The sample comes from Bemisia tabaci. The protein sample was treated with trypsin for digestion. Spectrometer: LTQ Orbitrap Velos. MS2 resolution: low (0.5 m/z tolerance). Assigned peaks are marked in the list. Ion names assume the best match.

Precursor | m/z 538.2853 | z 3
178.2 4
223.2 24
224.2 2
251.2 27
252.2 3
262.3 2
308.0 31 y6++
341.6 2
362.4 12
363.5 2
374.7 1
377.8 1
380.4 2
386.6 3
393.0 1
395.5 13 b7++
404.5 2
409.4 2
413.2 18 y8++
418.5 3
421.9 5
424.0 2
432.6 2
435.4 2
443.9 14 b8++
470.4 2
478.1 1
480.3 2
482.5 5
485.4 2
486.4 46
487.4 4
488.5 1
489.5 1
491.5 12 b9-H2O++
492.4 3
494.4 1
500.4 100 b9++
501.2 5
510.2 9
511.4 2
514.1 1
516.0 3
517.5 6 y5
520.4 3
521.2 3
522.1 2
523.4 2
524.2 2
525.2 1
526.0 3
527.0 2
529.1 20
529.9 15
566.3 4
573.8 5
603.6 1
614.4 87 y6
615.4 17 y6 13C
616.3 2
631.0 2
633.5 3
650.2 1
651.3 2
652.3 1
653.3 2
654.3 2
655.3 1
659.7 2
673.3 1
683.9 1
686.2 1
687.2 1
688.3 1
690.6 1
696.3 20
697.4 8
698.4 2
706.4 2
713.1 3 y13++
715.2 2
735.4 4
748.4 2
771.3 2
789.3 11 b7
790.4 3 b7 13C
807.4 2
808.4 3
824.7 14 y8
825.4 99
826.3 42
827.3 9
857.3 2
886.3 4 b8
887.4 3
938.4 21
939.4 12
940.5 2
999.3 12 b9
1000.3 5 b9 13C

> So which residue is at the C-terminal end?
K (lysine).

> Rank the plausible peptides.
STAHNYDPLPVAISK
P(correct): 0.99

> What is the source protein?
Ornithine aminotransferase (A0A7S5LIY3), residues 76 to 90; number of other genes with the same peptide: 1.